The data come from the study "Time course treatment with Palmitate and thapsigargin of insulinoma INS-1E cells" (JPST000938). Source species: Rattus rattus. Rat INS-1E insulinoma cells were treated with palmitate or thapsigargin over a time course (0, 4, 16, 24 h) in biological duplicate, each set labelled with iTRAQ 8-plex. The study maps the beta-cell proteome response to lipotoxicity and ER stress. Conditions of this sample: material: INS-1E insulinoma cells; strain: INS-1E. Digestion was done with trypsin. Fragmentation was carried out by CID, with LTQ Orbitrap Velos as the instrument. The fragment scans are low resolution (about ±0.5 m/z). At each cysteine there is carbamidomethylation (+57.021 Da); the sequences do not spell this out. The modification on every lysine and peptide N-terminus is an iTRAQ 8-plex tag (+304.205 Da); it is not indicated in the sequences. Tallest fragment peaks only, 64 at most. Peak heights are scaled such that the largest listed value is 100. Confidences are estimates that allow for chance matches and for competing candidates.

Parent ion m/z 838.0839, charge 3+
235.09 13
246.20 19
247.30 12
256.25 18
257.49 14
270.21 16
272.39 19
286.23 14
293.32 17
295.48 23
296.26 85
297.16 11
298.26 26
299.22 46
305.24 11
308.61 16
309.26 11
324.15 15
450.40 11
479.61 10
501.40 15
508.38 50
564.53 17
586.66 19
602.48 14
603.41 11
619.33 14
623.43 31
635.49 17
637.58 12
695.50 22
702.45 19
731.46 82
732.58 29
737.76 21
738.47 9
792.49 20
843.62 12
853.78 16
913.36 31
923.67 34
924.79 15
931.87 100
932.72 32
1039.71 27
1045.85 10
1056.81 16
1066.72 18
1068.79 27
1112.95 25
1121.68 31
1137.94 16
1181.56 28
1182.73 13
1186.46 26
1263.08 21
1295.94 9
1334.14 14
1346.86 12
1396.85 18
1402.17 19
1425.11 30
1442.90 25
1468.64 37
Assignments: y8 931.87; y6 731.46; b10 1468.64; y8 iso1 932.72; y6 iso1 732.58; b7 1181.56; b16-H2O++ or b6 1068.79; y2 246.20; b2-H2O 619.33; y5 602.48; b7 iso1 1182.73; b3 738.47
Best hit: W[Dioxidation]NTDNTLGTEITVEDQLAR (highly likely, 85%)
Mods: dioxidation on W1
Chemical formula: C99[13C]7H170N29[15N]O40
Cleavages seen: 7 of 18
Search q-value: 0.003
From protein: Non-selective voltage-gated ion channel VDAC1 (Vdac1, Q9Z2L0)
Protein positions: 75-93
Residues the ladder does not order: W1-T3, D4-L7, G8-E10, T12-V13, D15-L17, A18-R19